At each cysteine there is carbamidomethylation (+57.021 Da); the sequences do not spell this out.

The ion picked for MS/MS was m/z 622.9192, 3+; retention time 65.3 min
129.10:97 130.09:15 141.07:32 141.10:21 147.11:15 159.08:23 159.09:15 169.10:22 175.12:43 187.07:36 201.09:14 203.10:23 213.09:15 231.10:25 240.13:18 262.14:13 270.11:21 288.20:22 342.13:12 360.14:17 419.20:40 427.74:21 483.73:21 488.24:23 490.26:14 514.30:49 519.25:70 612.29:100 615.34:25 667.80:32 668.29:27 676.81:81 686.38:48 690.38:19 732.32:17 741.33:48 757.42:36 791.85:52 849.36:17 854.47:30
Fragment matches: y1 175.12, b2 187.07, y8-H3PO4++ 419.20, y9-H3PO4++ 483.73, y10-H3PO4++ 519.25, y11-H3PO4++ 612.29, y12-H3PO4++ 676.81, y13-H3PO4++ 741.33, y14-H3PO4++ 791.85, y15-H3PO4++ 849.36, b3-H2O 270.11, a2 159.08, AE internal 201.09, TE-CO internal 203.10, TE-H2O internal 213.09, TE internal 231.10, TEE-H2O internal 342.13, TEE internal 360.14, imm W 159.09
Candidate: ADTEEWAEGGGHS(+79.97)RER
Match confidence: 99%
Mass error: +1.5 ppm | Explained intensity: 53% | Cleavages seen: 2 of 15 | Precursor neutral mass: 1865.736 Da | Residues whose order the peaks leave open: A1-D2, T3-E15

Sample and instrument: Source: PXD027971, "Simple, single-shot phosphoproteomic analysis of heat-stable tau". The study's record names Macaca mulatta and Rattus norvegicus. Recorded for this sample: material: dorsolateral prefrontal cortex; time: 19.5 years of age; age group: aged, low tau phosphorylation; extract: heat-stable fraction, TiO2 phosphopeptide enrichment. Digestion of the proteins employed trypsin. Acquisition was done on Q Exactive.